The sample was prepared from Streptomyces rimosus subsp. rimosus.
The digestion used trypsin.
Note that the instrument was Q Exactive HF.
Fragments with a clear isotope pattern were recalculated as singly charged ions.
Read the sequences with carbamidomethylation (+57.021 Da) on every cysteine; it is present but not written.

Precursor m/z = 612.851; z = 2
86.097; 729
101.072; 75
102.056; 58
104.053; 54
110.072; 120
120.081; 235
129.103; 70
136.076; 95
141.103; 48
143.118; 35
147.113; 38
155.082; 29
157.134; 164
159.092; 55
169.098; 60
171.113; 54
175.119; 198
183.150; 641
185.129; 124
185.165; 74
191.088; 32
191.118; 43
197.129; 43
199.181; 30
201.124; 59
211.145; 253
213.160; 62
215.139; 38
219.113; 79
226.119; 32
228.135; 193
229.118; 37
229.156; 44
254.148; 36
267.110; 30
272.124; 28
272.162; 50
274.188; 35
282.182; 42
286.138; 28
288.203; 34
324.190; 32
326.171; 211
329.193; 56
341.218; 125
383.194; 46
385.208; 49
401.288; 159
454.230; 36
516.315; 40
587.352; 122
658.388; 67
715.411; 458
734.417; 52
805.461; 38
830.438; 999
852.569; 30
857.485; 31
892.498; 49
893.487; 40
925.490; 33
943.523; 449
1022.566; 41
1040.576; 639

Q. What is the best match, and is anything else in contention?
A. LAPLDGAADLLR (confidence 0.99)

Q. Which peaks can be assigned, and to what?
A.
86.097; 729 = L/I immonium
101.072; 75 = ?
102.056; 58 = ?
104.053; 54 = ?
110.072; 120 = ?
120.081; 235 = ?
129.103; 70 = ?
136.076; 95 = ?
141.103; 48 = int AP-CO
143.118; 35 = ?
147.113; 38 = ?
155.082; 29 = ?
157.134; 164 = a(2)
159.092; 55 = ?
169.098; 60 = int AP
171.113; 54 = ?
175.119; 198 = y(1)
183.150; 641 = int PL-CO
185.129; 124 = b(2)
185.165; 74 = ?
191.088; 32 = ?
191.118; 43 = ?
197.129; 43 = ?
199.181; 30 = ?
201.124; 59 = int LD-CO
211.145; 253 = int PL
213.160; 62 = ?
215.139; 38 = ?
219.113; 79 = ?
226.119; 32 = ?
228.135; 193 = ?
229.118; 37 = int LD
229.156; 44 = ?
254.148; 36 = ?
267.110; 30 = ?
272.124; 28 = ?
272.162; 50 = ?
274.188; 35 = ?
282.182; 42 = b(3)
286.138; 28 = int LDG
288.203; 34 = y(2)
324.190; 32 = ?
326.171; 211 = int PLD
329.193; 56 = ?
341.218; 125 = ?
383.194; 46 = int PLDG
385.208; 49 = ?
401.288; 159 = y(3)
454.230; 36 = int PLDGA
516.315; 40 = y(4)
587.352; 122 = y(5)
658.388; 67 = y(6)
715.411; 458 = y(7)
734.417; 52 = ?
805.461; 38 = ?
830.438; 999 = y(8)
852.569; 30 = ?
857.485; 31 = ?
892.498; 49 = ?
893.487; 40 = ?
925.490; 33 = ?
943.523; 449 = y(9)
1022.566; 41 = y(10)-H2O
1040.576; 639 = y(10)

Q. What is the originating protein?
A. Phosphoglycolate phosphatase (gph1, A0ABY3YVZ8), residues 85 to 96.

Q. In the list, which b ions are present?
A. b2 and b3.